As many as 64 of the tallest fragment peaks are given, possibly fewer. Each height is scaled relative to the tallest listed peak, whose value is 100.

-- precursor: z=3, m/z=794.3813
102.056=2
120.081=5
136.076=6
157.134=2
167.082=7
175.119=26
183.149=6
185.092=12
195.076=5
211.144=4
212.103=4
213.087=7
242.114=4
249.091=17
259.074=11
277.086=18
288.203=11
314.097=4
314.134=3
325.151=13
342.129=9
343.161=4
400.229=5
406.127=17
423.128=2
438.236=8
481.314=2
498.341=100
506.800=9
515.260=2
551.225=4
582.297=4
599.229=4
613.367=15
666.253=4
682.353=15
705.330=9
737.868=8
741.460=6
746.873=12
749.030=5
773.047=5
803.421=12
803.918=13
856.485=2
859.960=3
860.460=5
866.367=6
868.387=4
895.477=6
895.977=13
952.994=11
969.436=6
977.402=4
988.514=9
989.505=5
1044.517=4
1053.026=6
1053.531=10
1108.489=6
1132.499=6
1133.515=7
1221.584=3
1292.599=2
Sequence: M[Oxidation]EEADALIESLC[Trioxidation]RDKDPILR, 0.90
Mods: oxidation on M1 and trioxidation on C12
Calculated monoisotopic mass: 2380.1250 Da
Explained intensity: 72%
Taxon: Homo sapiens
Observed mass: 2380.122 Da
Stretches of unproven order: M1-E2, S10-L11, P17-I18
Fragment ions:
102.056=2 E immonium
120.081=5 none
136.076=6 none
157.134=2 none
167.082=7 none
175.119=26 y1+
183.149=6 int. PI-CO
185.092=12 none
195.076=5 none
211.144=4 int. PI
212.103=4 none
213.087=7 b2-CH4SO+
242.114=4 none
249.091=17 a2+
259.074=11 b2-H2O+
277.086=18 b2+
288.203=11 y2+
314.097=4 none
314.134=3 none
325.151=13 none
342.129=9 b3-CH4SO+
343.161=4 none
400.229=5 int. RDK
406.127=17 b3+
423.128=2 int. C[Trioxidation]RD
438.236=8 none
481.314=2 y4-NH3+
498.341=100 y4+
506.800=9 y8++
515.260=2 int. RDKD
551.225=4 int. C[Trioxidation]RDK
582.297=4 y9++
599.229=4 b6-CH4SO+
613.367=15 y5+
666.253=4 none
682.353=15 y11++
705.330=9 none
737.868=8 y12-H2O++
741.460=6 y6+
746.873=12 y12++
749.030=5 none
773.047=5 precursor-CH4SO+++
803.421=12 y13++
803.918=13 y13++ 13C
856.485=2 y7+
859.960=3 y14++
860.460=5 y14++ 13C
866.367=6 none
868.387=4 none
895.477=6 y15++
895.977=13 none
952.994=11 y16++
969.436=6 none
977.402=4 none
988.514=9 y17++
989.505=5 none
1044.517=4 y18-NH3++
1053.026=6 y18++
1053.531=10 y18++ 13C
1108.489=6 none
1132.499=6 none
1133.515=7 none
1221.584=3 none
1292.599=2 none

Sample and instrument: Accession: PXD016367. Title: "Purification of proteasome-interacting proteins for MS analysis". Organism of origin: Homo sapiens. Experimental condition: strain: HCT116; material: cells; genotype: PSMD6-EGFP-3xFLAG knock-in (homozygous); treatment: formaldehyde cross-linking 0.2%; extract: anti-FLAG pull-down, FLAG peptide elution. The protease here was trypsin. Setup: Q Exactive, HCD.